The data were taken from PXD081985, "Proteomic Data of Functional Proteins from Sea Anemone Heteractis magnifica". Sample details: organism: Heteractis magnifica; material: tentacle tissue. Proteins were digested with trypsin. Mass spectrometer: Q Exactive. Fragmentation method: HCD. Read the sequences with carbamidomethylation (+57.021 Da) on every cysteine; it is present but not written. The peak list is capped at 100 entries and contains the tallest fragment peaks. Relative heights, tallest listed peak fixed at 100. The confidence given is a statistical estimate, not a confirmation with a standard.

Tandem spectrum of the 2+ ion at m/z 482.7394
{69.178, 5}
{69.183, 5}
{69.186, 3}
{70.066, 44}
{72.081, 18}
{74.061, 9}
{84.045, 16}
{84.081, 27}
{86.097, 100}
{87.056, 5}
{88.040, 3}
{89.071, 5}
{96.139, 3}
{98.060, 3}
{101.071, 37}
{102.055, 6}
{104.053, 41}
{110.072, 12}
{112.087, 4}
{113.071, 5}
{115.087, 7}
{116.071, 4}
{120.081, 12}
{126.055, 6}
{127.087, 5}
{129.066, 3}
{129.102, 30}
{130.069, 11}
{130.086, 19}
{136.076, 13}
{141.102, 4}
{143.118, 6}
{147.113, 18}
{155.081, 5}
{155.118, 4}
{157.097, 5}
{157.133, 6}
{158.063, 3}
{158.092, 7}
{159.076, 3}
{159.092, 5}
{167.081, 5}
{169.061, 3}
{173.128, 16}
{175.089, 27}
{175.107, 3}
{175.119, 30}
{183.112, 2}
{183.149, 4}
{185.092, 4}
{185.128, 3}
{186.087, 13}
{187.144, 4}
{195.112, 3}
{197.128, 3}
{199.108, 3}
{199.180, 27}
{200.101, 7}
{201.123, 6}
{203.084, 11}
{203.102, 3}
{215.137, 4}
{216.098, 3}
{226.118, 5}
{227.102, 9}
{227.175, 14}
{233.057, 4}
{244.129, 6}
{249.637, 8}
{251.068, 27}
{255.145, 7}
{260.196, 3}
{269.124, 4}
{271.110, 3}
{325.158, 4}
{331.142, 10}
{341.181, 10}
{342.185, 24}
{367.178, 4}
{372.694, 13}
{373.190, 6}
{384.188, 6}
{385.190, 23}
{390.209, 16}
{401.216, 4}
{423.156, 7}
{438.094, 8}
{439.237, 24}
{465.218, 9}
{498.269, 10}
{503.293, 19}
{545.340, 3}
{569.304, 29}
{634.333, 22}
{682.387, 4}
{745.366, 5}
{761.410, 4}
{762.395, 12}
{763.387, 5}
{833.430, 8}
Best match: MAQMLSQR, probability 98%
Theoretical neutral mass: 963.4630 Da
Precursor error: +1.3 ppm
Share of listed intensity explained: 35%
Bonds covered: 6 of 7
Neutral mass: 963.464 Da
Order not fixed by the main ion series: S6-Q7
Explained peaks: 86.097 -> immonium L/I, 104.053 -> immonium M, 101.071 -> immonium Q, 175.119 -> y1, 175.089 -> a2, 634.333 -> y5, 503.293 -> y4, 390.209 -> y3, 84.045 -> immonium Q-NH3, 372.694 -> y6-H2O(2+), 762.395 -> y6, 203.084 -> b2, 331.142 -> b3, 833.430 -> y7, 158.092 -> y1-NH3, 373.190 -> internal-QML, 745.366 -> y6-NH3, 112.087 -> immonium R-NH3